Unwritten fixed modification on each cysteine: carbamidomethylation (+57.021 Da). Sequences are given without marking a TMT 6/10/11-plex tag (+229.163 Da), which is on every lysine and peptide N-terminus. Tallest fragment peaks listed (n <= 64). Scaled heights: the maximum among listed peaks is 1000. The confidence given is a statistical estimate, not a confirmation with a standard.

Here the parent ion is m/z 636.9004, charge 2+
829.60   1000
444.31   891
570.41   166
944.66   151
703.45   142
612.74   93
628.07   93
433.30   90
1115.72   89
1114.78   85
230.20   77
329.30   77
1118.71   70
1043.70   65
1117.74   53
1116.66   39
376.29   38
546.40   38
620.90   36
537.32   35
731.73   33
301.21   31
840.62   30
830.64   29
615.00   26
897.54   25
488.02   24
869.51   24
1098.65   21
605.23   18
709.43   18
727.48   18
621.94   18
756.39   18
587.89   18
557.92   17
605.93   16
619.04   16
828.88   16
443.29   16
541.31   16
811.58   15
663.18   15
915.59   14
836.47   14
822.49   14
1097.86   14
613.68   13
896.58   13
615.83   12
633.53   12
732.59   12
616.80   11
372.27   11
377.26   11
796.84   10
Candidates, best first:
1) VDPVSLGK, near certain
PTMs: only the fixed ones | Elemental formula: C52[13C]8H103N11[15N]2O16 | Theoretical neutral mass: 1271.7855 Da | Backbone bonds with an ion: 5 of 7 | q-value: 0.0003 | Source protein: G protein-regulated inducer of neurite outgrowth 1 (GPRIN1, Q7Z2K8) | Protein's organism: Homo sapiens
Annotation:
a1 301.21
b1 329.30
y1 376.29
y1+i 377.26
y2 433.30
b2 444.31
y3 546.40
precursor-H2O^2 628.07
b5 727.48
y6 829.60
y6+i 830.64
b6 840.62
a7 869.51
b7 897.54
y7 944.66

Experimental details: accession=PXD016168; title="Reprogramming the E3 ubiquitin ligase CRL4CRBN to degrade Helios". Taxonomy: Homo sapiens. The sample: run type: fraction series; strain: Jurkat; material: cells; health: T-cell acute lymphoblastic leukemia cell line; time: 4 hours; tmt channels: vehicle (DMSO) x3, ALV1 1 µM, ALV2 1 µM; fraction: 17. The digestion used trypsin. How were the spectra acquired? On Orbitrap Fusion Lumos, using CID. Expect fragment mass errors of up to 0.5 m/z.